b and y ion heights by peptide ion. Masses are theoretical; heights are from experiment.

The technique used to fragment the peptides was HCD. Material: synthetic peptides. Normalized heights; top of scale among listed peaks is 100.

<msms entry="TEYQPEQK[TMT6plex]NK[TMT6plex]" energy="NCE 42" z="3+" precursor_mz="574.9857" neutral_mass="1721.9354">
<mzs>231.098 376.276 394.161 424.292 488.321 490.319 552.843 601.369 665.398 746.930 847.577 975.635 1201.730</mzs>
<intensities>40 7 5 7 18 8 14 100 3 5 1 1 2</intensities>
<label>"b2" "y1" "b3" "y3++" "y4++" "y2" "y5++" "y6++" "y7++" "y8++" "y3" "y4" "y6"</label>
</msms>

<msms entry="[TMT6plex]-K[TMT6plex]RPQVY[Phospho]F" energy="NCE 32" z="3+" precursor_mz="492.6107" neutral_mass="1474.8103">
<mzs>166.086 294.218 372.268 409.116 420.795 484.824 508.184 534.358 655.873 733.296</mzs>
<intensities>44 5 100 17 12 44 17 56 39 24</intensities>
<label>"y1" "b1++" "b2++" "y2" "b3++" "b4++" "y3" "b5++" "b6++" "y5"</label>
</msms>

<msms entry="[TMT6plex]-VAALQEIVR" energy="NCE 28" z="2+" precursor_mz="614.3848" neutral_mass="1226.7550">
<mzs>175.119 274.187 329.239 387.271 400.276 471.313 516.314 584.397 644.373 712.456 757.457 828.494 841.498 899.531 954.582 1053.651</mzs>
<intensities>100 9 82 51 38 29 5 32 8 14 7 9 37 28 9 9</intensities>
<label>"y1" "y2" "b1" "y3" "b2" "b3" "y4" "b4" "y5" "b5" "y6" "y7" "b6" "y8" "b7" "b8"</label>
</msms>

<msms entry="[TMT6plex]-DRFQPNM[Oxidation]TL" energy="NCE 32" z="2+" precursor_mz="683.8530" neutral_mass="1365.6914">
<mzs>132.102 233.150 345.197 380.185 388.716 437.243 494.264 501.298 567.782 591.281 618.306 648.367 776.425 987.521 1022.509 1134.556</mzs>
<intensities>6 40 53 15 39 18 90 24 100 68 90 21 97 29 13 6</intensities>
<label>"y1" "y2" "b1" "y3" "b4++" "b5++" "b6++" "b2" "b7++" "y5" "b8++" "b3" "b4" "b6" "y8" "b7"</label>
</msms>

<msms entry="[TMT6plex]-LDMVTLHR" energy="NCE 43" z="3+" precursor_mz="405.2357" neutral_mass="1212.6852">
<mzs>156.593 175.119 312.178 343.254 425.262 458.281 526.310 589.322 625.378 688.390</mzs>
<intensities>2 24 11 12 7 100 12 10 1 1</intensities>
<label>"y2++" "y1" "y2" "b1" "y3" "b2" "y4" "b3" "y5" "b4"</label>
</msms>